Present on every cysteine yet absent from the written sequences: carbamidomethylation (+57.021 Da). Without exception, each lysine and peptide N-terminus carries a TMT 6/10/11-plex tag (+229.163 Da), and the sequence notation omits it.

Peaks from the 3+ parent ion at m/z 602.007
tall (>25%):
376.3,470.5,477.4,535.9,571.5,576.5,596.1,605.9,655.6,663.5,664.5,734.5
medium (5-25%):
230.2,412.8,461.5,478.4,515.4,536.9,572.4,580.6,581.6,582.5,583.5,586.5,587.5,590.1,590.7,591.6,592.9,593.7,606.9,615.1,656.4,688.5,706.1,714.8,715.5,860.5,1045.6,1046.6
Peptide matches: {"GLSVHTDMASVTK": "99%"}
Molecular formula: C72[13C]8H136N18[15N]2O24S; Calculated mass: 1802.9966 Da; Protein: Segment polarity protein dishevelled homolog DVL-2 (DVL2, O14641); Protein positions: 416-428; Species: Homo sapiens; Neutral mass: 1802.999 Da
Ion assignments: 571.5 = b9 2+, 655.6 = b11-H2O 2+, 477.4 = y2, 470.5 = b7 2+, 535.9 = b8 2+, 596.1 = parent-H2O 3+, 663.5 = y4, 376.3 = y1, 576.5 = y3, 605.9 = b10-H2O 2+, 734.5 = y5, 714.8 = b12 2+, 478.4 = y2 13C, 615.1 = b10 2+, 586.5 = b4, 706.1 = b12-H2O 2+, 461.5 = b7-H2O 2+, 412.8 = b6 2+

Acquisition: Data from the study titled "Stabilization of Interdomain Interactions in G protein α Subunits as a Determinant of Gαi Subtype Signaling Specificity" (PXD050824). The sample derives from Homo sapiens. The proteins had been digested by trypsin. The measurements used Orbitrap Fusion as the mass spectrometer and CID for fragmentation. The fragment scans are low resolution (about ±0.5 m/z).